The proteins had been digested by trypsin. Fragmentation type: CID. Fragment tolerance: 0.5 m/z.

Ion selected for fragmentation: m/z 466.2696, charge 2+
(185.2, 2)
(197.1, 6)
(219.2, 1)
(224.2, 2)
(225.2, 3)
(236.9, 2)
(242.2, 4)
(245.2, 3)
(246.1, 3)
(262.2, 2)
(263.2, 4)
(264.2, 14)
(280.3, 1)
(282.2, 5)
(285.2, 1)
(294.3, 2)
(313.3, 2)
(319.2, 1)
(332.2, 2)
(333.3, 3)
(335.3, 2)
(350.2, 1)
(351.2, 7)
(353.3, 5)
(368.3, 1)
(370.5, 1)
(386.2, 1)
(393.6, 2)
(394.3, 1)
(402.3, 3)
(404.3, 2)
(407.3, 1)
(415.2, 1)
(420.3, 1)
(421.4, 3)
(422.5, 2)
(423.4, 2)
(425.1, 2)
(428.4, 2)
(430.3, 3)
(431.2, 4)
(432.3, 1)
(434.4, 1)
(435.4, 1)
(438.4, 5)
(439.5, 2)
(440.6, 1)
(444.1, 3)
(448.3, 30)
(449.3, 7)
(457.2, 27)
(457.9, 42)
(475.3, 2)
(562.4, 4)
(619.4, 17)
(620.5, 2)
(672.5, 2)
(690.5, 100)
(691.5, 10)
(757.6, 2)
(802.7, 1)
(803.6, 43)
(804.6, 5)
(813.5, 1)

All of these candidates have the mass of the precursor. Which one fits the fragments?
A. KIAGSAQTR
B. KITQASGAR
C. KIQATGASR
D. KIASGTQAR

KIAGSAQTR, candidate A. How many b and y ions match? 13 for A, 6 for B, 11 for C and 10 for D.

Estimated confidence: 0.99
Ion assignments: 404.3 = y(3); 475.3 = y(4); 562.4 = y(5); 619.4 = y(6); 690.5 = y(7); 803.6 = y(8); 402.3 = y(8)++; 242.2 = b(2); 225.2 = b(2)-NH3; 353.3 = b(4)-NH3; 457.2 = precursor-H2O++; 620.5 = y(6) 13C; 691.5 = y(7) 13C; 804.6 = y(8) 13C